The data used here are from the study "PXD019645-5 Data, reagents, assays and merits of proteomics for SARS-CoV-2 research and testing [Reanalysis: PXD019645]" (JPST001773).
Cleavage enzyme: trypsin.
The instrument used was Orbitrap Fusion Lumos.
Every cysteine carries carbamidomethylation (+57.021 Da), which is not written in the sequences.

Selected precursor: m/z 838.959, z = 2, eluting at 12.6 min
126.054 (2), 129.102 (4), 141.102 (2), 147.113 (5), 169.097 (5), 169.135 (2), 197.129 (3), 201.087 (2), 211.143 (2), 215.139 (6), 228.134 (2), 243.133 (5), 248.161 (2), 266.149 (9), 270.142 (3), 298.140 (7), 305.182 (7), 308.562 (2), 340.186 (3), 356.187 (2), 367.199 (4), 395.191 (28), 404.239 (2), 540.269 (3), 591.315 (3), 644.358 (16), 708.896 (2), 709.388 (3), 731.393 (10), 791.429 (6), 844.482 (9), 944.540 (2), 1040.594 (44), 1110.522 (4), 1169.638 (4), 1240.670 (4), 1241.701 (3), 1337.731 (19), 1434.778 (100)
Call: ELPPAEPVLSPLEGTK - firm
Calculated monoisotopic mass: 1675.9033 Da; Matched intensity: 90%; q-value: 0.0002
Ion assignments: 1434.78 y14+; 1040.59 y10+; 395.19 internal PPAE; 1337.73 y13+; 644.36 y6+; 731.39 y7+; 844.48 y8+; 266.15 internal PPA; 298.14 internal PAE; 305.18 y3+; 215.14 a2+; 243.13 b2+; 147.11 y1+; 169.10 internal PA; 129.10 y1-H2O+; 1240.67 y12+; 1169.64 y11+; 197.13 internal PV; 340.19 b3+; 591.32 internal PPAEPV; 709.39 y14-NH3++; 708.90 y14-H2O++; 211.14 internal LP; 248.16 y2+; 141.10 internal PA-CO; 169.14 internal PV-CO; 201.09 internal AE